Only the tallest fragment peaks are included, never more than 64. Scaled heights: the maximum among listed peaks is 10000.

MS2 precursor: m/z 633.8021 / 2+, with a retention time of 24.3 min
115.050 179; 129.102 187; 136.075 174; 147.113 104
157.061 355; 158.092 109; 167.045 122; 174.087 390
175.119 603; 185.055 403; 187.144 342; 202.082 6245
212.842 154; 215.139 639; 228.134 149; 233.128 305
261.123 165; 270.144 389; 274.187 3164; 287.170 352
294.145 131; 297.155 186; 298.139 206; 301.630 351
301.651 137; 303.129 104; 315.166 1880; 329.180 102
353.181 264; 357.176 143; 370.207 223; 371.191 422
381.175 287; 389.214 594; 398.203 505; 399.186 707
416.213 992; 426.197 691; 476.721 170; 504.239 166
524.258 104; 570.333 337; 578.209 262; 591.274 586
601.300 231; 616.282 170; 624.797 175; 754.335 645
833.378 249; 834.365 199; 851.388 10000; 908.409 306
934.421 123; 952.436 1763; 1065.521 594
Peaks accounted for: Y immonium at 136.075; y1-NH3+ at 158.092; a2+ at 174.087; y1+ at 175.119; b2-NH3+ at 185.055; internal-LT-CO at 187.144; b2+ at 202.082; internal-LT at 215.139; internal-NL at 228.134; internal-PY-CO at 233.128; internal-PY at 261.123; y2+ at 274.187; a3+ at 287.170; b3-H2O+ at 297.155; b3-NH3+ at 298.139; b3+ at 315.166; internal-NLT at 329.180; y3+ at 389.214; b4-H2O+ at 398.203; b4-NH3+ at 399.186; b4+ at 416.213; y7++ at 426.197; y8++ at 476.721; y4+ at 504.239; y9-H2O++ at 524.258; internal-PYSDD at 578.209; y5+ at 591.274; p-H2O++ at 624.797; y6+ at 754.335; y7-H2O+ at 833.378; y7-NH3+ at 834.365; y7+ at 851.388; y8-H2O+ at 934.421; y8+ at 952.436; y9+ at 1065.521
Best match: SNLTPYSDDVR, probability 0.99
Elemental formula: C53H83N15O21
Theoretical neutral mass: 1265.5888 Da
Precursor mass error: +0.7 ppm
Share of listed intensity explained: 88%
Cleavages seen: 9 of 10
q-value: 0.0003
From protein: Apolipoprotein A-I L homeolog precursor (apoa1.L, Q7ZYS5)
Location: 177-187
Organism: Xenopus laevis
Neutral mass: 1265.590 Da

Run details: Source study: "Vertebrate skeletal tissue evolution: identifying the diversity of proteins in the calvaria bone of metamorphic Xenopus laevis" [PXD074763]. The sample comes from Xenopus laevis. Digest: trypsin. The measurements used Q Exactive HF-X as the mass spectrometer and HCD for fragmentation.